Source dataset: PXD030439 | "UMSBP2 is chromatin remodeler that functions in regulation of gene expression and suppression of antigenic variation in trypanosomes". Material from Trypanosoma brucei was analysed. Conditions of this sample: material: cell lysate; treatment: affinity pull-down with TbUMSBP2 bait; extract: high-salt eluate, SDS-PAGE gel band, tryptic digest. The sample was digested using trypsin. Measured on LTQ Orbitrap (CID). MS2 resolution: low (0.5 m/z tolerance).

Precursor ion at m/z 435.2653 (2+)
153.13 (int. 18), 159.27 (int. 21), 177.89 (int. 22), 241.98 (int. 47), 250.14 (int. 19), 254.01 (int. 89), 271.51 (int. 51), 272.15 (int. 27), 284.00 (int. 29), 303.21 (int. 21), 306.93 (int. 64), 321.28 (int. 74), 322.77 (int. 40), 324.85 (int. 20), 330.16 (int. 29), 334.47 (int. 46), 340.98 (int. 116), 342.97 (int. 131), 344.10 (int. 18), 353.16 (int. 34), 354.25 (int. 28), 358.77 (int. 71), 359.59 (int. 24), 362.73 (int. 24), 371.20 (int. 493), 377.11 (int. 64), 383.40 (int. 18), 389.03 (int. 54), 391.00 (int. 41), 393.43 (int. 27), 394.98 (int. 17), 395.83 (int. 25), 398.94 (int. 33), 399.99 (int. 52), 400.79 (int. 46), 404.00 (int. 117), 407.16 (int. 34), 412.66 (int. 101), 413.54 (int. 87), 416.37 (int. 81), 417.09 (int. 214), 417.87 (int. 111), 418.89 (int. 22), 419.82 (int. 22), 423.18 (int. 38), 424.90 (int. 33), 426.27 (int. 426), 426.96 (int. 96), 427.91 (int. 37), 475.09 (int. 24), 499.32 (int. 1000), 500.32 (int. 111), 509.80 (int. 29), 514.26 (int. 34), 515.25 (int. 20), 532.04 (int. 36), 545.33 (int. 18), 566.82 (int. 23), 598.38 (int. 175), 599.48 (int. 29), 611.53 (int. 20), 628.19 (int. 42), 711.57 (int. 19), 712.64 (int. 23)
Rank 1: AVAEKVPR (prob. 55%) / GTLVPVQR (prob. 20%)
More than one peptide fits the precursor and some of the fragments.
Neutral mass: 868.516 Da
Annotation (top candidate): 153.13 b2-H2O, 272.15 y2, 371.20 y3 or b4, 426.27 prec-H2O^2, 499.32 y4, 500.32 y4 13C, 598.38 b6, 599.48 b6 13C